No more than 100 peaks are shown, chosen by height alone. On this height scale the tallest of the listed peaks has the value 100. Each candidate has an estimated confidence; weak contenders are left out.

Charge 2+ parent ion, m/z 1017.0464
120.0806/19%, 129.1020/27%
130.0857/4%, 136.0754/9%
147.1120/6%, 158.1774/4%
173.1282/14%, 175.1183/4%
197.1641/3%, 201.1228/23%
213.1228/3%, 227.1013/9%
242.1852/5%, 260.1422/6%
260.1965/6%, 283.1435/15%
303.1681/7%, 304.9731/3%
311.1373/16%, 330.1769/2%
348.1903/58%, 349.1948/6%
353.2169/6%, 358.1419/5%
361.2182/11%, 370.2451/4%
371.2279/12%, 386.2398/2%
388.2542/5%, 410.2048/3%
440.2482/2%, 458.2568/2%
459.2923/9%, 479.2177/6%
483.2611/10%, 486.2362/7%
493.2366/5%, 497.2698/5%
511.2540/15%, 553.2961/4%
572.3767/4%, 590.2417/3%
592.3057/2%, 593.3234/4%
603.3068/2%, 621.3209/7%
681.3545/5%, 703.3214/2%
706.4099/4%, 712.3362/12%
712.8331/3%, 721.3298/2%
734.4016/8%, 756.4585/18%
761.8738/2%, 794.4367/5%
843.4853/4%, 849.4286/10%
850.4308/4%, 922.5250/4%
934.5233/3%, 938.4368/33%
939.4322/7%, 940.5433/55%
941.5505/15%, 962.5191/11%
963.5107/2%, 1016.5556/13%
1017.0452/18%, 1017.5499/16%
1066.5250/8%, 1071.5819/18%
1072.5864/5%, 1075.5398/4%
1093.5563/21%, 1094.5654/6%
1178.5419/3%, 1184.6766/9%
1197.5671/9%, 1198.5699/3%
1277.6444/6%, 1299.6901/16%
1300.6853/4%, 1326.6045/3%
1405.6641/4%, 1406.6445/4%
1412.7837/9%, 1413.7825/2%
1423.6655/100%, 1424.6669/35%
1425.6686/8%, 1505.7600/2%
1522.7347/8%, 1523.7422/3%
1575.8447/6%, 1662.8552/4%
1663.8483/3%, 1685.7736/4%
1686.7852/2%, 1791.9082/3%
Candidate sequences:
1. KLESYLDLMPSPSLAQLK [0.99]
PTMs: none | Molecular formula: C92H153N21O28S | Precursor mass error: -6.5 ppm | Bond coverage: 15 of 17 | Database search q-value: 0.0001 | From protein: HAUS augmin-like complex subunit 1 (Haus1, Q8BHX1) | Species: Mus musculus | Order taken from the database: K1-L2, P12-S13
Interpreted peaks: 147.1120 is y1 | 260.1965 is y2 | 388.2542 is y3 | 459.2923 is y4 | 572.3767 is y5 | 756.4585 is y7 | 843.4853 is y8 | 940.5433 is y9 | 1071.5819 is y10 | 1184.6766 is y11 | 1299.6901 is y12 | 1412.7837 is y13 | 1575.8447 is y14 | 1662.8552 is y15 | 1791.9082 is y16 | 242.1852 is b2 | 371.2279 is b3 | 458.2568 is b4 | 621.3209 is b5 | 734.4016 is b6 | 849.4286 is b7 | 962.5191 is b8 | 1093.5563 is b9 | 1277.6444 is b11 | 129.1020 is y1-H2O | 130.0857 is y1-NH3 | 370.2451 is y3-H2O | 922.5250 is y9-H2O | 353.2169 is b3-H2O | 440.2482 is b4-H2O | 603.3068 is b5-H2O | 1075.5398 is b9-H2O | 593.3234 is a5 | 706.4099 is a6 | 934.5233 is a8 | 1017.0452 is parent^2+ | 497.2698 is internal PSLAQ | 553.2961 is internal PSPSLA | 136.0754 is Y immonium | 850.4308 is b7 M+1 | 941.5505 is y9 M+1 | 1017.5499 is parent^2+ M+1 | 1072.5864 is y10 M+1 | 1094.5654 is b9 M+1 | 1300.6853 is y12 M+1 | 1413.7825 is y13 M+1 | 1663.8483 is y15 M+1

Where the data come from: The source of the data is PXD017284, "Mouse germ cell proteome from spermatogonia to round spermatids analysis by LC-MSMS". Sample: Mus musculus. Conditions of this sample: material: male germ cells; fraction: fraction 5. Proteins were digested with trypsin. Spectra were acquired by HCD fragmentation; the instrument was Q Exactive HF.